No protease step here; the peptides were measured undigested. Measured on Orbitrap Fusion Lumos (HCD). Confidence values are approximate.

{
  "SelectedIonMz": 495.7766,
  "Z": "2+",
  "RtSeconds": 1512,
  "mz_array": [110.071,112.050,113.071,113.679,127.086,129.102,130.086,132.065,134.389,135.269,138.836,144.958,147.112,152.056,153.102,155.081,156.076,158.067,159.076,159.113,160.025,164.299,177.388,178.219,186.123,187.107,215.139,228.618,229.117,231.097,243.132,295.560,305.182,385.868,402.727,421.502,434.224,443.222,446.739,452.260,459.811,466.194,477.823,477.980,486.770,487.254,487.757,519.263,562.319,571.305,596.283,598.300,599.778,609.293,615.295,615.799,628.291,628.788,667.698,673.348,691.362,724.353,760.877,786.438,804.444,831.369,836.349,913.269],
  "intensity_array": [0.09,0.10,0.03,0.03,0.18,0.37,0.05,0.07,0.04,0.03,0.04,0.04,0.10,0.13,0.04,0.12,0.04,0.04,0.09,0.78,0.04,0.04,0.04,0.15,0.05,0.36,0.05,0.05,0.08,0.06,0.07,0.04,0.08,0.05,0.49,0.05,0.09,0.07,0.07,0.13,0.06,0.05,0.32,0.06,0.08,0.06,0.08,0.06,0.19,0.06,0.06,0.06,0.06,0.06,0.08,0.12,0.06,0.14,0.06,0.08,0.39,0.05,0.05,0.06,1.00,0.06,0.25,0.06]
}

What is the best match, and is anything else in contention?
SVLEKEASK
Conf.: very strong, 99%

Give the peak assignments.
804.444 -> y7+; 159.113 -> a2+; 402.727 -> y7++; 691.362 -> y6+; 129.102 -> y1-H2O+; 187.107 -> b2+; 562.319 -> y5+; 452.260 -> y8++; 147.112 -> y1+; 159.076 -> int. AS; 434.224 -> y4+; 486.770 -> p-H2O++; 305.182 -> y3+; 673.348 -> y6-H2O+; 243.132 -> int. LE; 786.438 -> y7-H2O+; 130.086 -> y1-NH3+; 215.139 -> int. LE-CO

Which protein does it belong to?
Peroxisomal bifunctional enzyme (EHHADH, Q08426), residues 342 to 350.

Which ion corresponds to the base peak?
The peak at m/z 804.444 belongs to y7+, i.e. the last 7 residues (LEKEASK), charge 1+.

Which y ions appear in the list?
y1, y3, y4, y5, y6, y7 and y8.

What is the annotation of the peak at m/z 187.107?
Ion b2+ is the peak at m/z 187.107: the first 2 residues (SV), charge 1+.